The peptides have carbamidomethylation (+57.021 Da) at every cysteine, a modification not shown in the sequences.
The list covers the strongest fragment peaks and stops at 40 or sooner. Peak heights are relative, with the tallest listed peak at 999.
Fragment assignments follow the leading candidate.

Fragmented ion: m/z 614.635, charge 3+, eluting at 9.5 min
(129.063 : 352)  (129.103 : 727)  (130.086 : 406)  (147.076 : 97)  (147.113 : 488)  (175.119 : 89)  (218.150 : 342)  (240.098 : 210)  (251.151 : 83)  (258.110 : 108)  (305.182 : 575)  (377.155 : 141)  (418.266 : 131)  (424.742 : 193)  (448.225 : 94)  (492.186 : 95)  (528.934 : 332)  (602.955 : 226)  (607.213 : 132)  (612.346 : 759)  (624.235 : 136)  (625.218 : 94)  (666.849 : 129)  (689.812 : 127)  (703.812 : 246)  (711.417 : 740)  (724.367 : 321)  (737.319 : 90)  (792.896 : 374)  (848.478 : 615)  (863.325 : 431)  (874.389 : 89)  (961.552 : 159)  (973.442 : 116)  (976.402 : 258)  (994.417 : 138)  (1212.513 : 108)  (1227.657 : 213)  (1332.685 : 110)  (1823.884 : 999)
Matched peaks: 147.113 y1 | 218.150 y2 | 305.182 y3 | 418.266 y4 | 612.346 y6 | 711.417 y7 | 848.478 y8 | 424.742 y8++ | 961.552 y9 | 1332.685 y12 | 666.849 y12++ | 724.367 y13++ | 792.896 y14++ | 528.934 y14+++ | 258.110 b2 | 625.218 b5 | 994.417 b8 | 129.103 y1-H2O | 130.086 y1-NH3 | 240.098 b2-H2O | 377.155 b3-H2O | 492.186 b4-H2O | 607.213 b5-H2O | 863.325 b7-H2O | 976.402 b8-H2O | 703.812 b12-H2O++ | 251.151 internal-LH
Best match: EQHDDQQLHVGHISAK, probability 0.99
PTMs: none
Elemental formula: C77H120N26O27
Matched intensity: 75%
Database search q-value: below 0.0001
Protein match: Methyltransferase domain-containing protein (SMACR_09004, A0A8S8ZZT5)
Species: Sordaria macrospora

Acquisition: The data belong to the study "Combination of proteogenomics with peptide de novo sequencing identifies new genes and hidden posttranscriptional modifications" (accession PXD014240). Taxon: Sordaria macrospora. Sample details: strain: R19027 (wild type); genotype: wild type; genome: PRJNA391581; material: mycelium; time: 7 days; medium: BMM liquid medium; method: trypsin digestion, pH 8. Peptides were generated by digestion with trypsin.